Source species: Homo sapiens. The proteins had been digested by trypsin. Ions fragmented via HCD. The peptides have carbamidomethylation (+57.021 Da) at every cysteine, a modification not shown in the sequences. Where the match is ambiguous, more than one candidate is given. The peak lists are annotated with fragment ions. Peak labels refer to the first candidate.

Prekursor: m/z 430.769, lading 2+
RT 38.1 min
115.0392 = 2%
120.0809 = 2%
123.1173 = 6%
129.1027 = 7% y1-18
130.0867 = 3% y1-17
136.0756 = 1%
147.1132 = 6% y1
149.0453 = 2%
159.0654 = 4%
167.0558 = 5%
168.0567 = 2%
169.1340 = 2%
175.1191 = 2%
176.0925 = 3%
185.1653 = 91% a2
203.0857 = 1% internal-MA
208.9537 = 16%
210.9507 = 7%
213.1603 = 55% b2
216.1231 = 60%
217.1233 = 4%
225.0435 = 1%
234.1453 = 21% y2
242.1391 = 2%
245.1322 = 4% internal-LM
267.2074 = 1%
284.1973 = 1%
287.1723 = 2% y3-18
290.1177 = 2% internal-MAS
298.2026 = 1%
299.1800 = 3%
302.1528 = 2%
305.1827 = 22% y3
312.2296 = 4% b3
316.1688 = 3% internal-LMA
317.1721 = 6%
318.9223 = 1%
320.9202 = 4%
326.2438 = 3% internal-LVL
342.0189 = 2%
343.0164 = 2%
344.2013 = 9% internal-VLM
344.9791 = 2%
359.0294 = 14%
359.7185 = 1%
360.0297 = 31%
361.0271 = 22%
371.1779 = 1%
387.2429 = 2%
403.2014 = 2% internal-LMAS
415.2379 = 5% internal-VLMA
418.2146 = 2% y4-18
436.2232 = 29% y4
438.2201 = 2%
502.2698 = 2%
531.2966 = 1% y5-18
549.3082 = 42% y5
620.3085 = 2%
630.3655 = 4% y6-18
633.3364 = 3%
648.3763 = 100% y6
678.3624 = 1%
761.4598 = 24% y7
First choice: VLVLMASK
How sure: 99%
Other candidates: none in contention
Modifications: none | Intensity explained: 66% | Protein match: Serine/threonine-protein phosphatase 4 regulatory subunit 3A (PPP4R3A, Q6IN85) | Protein positions: 540-547 | Species: Homo sapiens | Neutral mass: 859.523 Da | Order taken from the database: none